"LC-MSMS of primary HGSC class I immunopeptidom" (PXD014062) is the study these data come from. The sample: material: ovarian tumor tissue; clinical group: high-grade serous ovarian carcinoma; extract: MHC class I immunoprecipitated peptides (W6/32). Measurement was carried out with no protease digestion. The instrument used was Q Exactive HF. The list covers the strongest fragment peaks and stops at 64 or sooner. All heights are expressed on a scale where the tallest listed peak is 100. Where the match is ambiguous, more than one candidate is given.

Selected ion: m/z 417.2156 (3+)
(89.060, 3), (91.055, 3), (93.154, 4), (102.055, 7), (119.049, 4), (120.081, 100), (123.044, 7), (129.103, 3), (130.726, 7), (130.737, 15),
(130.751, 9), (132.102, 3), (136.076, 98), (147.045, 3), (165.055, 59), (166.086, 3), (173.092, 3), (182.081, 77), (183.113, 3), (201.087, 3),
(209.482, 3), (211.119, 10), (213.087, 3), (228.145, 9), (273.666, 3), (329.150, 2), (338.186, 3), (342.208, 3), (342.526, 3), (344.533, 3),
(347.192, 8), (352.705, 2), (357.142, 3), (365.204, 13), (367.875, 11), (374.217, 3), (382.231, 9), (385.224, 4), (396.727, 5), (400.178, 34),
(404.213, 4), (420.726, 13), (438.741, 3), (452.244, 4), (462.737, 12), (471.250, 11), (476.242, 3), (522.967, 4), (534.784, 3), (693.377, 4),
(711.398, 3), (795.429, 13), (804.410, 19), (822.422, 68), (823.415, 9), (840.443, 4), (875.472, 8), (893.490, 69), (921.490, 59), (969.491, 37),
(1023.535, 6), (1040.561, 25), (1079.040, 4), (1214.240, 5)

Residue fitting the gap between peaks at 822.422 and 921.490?
Taking the difference yields 99.068, in agreement with valine (V), residue mass 99.068.

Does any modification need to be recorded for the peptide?
Nope.

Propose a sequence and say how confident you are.
ARHKAEEVFY
Confidence in the match: 0.99

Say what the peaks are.
y1: 182.081
y2: 329.150
b2: 228.145
b3: 365.204
b6: 693.377
b6 2+: 347.192
b7: 822.422
b8: 921.490
b9 2+: 534.784
b2-NH3: 211.119
b5-H2O 2+: 273.666
b6-H2O 2+: 338.186
b7-H2O: 804.410
b8-H2O 2+: 452.244
a8: 893.490
internal-AE-CO: 173.092
internal-AE: 201.087
immonium E: 102.055
immonium F: 120.081
immonium Y: 136.076

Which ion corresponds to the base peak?
The peak at m/z 120.081 comes from immonium F, that is, the immonium ion of phenylalanine.

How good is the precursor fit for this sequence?
From the calculated m/z, 417.2157, an error of -0.1 ppm follows.

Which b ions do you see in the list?
b2, b3, b6, b7, b8 and b9.